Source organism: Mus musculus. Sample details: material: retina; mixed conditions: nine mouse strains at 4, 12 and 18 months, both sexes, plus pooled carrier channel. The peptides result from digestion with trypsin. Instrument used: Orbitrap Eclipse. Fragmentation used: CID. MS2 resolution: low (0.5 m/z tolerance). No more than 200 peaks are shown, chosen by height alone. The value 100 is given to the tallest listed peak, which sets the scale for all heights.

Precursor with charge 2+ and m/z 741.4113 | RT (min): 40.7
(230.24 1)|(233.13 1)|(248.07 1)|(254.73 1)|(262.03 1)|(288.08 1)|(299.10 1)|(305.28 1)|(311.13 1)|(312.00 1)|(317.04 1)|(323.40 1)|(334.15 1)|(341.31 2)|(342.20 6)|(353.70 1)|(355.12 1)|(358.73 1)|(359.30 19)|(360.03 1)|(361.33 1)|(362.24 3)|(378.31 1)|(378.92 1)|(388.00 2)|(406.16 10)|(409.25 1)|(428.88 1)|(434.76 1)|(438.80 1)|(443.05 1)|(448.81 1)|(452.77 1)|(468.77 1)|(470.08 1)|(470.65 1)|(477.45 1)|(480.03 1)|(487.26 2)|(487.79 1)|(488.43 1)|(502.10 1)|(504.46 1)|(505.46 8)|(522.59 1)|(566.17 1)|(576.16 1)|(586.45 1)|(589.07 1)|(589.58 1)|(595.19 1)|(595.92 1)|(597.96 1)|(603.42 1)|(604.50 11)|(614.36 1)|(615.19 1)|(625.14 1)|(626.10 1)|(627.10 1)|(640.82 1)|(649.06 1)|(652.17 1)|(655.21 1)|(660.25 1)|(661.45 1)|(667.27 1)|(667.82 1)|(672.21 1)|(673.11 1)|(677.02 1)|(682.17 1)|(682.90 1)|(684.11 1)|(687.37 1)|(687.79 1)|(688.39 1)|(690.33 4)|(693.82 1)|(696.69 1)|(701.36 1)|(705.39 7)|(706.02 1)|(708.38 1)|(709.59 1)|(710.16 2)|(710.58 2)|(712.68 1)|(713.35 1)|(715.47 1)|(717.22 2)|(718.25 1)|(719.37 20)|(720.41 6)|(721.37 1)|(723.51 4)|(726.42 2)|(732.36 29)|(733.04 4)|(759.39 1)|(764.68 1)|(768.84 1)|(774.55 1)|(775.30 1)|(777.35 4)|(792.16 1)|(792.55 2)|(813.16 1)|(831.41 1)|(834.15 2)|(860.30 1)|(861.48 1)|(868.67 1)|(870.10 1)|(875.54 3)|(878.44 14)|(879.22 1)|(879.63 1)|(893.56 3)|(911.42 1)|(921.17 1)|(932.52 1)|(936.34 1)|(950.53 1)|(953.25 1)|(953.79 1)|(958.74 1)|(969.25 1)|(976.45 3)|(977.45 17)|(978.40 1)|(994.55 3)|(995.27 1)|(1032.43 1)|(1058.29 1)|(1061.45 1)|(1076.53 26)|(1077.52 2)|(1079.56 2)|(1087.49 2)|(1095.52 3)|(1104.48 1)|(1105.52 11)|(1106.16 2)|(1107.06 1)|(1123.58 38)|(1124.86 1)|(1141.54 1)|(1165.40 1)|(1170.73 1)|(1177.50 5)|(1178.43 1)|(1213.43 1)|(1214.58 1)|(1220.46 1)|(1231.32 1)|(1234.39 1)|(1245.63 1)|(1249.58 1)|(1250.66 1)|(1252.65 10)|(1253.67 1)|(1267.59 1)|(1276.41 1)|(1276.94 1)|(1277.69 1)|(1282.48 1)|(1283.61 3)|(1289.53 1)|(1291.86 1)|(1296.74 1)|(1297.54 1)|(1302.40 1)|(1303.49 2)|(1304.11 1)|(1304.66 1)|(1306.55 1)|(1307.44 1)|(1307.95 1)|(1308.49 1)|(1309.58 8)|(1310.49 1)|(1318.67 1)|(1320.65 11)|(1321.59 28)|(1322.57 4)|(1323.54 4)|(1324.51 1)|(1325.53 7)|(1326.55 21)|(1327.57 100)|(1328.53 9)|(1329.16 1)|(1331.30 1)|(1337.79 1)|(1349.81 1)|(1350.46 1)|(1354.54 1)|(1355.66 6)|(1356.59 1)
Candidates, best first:
* (+304.21)-TVVTSTTEPSR | firm, 99%
Elemental formula: C56[13C]7H109N15[15N]2O23
Bond coverage: 8 of 10
Protein match: Glucosidase 2 subunit beta (Prkcsh, O08795)
Location: 482-492
Organism: Mus musculus
Measured neutral mass: 1480.808 Da
Stretches of unproven order: P9-R11
Annotated peaks:
1123.58: b8
732.36: precursor-H2O++
1076.53: y10
359.30: y3
977.45: y9
878.44: y8
604.50: b3
1105.52: b8-H2O
406.16: b1
505.46: b2
705.39: b4
342.20: y3-NH3
777.35: y7
690.33: y6
994.55: b7
893.56: b6
1095.52: a8
976.45: b7-H2O
875.54: b6-H2O
792.55: b5
341.31: y3-H2O
1077.52: y10 M+1
978.40: y9 M+1